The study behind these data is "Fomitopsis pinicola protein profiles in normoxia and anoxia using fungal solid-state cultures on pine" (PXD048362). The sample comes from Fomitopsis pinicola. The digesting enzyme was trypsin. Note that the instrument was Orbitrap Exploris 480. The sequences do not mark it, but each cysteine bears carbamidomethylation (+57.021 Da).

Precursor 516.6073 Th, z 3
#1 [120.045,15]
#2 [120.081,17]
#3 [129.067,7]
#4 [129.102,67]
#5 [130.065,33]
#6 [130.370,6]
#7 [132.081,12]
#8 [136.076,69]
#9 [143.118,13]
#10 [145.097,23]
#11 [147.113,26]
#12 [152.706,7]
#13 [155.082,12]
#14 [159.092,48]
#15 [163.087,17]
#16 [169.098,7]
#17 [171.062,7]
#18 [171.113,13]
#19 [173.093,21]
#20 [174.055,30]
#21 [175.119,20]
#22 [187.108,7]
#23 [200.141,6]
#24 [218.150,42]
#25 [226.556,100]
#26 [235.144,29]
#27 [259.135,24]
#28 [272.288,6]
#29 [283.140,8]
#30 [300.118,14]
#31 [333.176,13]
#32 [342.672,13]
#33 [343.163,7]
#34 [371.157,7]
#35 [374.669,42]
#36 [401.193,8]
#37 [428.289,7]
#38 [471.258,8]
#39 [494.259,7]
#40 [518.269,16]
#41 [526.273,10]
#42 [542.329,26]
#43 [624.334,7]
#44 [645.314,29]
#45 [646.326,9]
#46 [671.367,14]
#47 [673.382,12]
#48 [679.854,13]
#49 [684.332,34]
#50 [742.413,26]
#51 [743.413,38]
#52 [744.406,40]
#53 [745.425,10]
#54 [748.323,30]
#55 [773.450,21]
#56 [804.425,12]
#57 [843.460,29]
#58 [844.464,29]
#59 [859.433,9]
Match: ATQFLKDVGAPSDAK - near certain, 99%
Molecular formula: C68H110N18O23
Theoretical neutral mass: 1546.7991 Da
Precursor error: +0.6 ppm
Matched intensity: 29%
Cleavages seen: 9 of 14
Protein match: D-xylose 1-dehydrogenase (NADP(+), D-xylono-1,5-lactone-forming) (FOMPIDRAFT_153473, S8G5G5)
Precursor neutral mass: 1546.800 Da
Residues the ladder does not order: A1-T2, F4-L5, K6-D7, G9-A10, P11-S12
Fragment ions: imm. F (120.081), y1-H2O (129.102), a2 (145.097), y1 (147.113), b2-H2O (155.082), b2 (173.093), y2-H2O (200.141), y2 (218.150), y5^2 (259.135), b3-H2O (283.140), int. PSD (300.118), y3 (333.176), int. DVGA (343.163), int. APSD (371.157), y10^2 (494.259), y12^2 (624.334), y7 (645.314), y13-NH3^2 (679.854), b7 (804.425)
Apparently also in the isolation window: WTAEGGPLAK [z=2] - y4 (428.289), y6 (542.329), y8 (742.413), y9 (843.460)